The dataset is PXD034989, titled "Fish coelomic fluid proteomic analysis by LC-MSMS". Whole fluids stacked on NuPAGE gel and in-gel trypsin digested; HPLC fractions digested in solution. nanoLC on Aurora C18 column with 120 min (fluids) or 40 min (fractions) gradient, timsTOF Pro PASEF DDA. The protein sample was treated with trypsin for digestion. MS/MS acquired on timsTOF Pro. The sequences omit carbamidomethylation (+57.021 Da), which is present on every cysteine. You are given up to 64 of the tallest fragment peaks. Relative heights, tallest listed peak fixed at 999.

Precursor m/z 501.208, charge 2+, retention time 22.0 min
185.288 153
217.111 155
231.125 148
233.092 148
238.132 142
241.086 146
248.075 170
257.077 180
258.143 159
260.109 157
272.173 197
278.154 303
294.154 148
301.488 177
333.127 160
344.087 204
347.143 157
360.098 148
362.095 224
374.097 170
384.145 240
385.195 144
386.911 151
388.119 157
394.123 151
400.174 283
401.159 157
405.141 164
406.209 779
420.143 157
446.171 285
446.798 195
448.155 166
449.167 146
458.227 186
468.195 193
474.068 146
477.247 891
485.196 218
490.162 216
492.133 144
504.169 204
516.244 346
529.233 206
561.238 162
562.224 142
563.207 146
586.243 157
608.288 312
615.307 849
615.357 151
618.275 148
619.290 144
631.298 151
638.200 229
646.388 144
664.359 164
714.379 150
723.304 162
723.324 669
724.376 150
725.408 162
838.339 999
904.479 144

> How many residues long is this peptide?
Peptide length = 9 residues.

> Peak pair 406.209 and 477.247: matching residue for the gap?
They sit 71.038 apart, and that matches alanine (A) (residue mass 71.037).

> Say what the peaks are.
y8 (838.339); y5 (477.247); y4 (406.209); y6 (608.288); y2 (278.154); b3 (394.123)

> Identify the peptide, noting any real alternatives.
YDDMAGAMK
Estimated confidence: 99%

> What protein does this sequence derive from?
14-3-3 protein beta/alpha-2 (Q6UFZ8, Oncorhynchus mykiss), residues 19 to 27 (shared; other genes: 2).

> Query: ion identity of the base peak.
It is y8 at m/z 838.339: the last 8 residues (DDMAGAMK), charge 1+.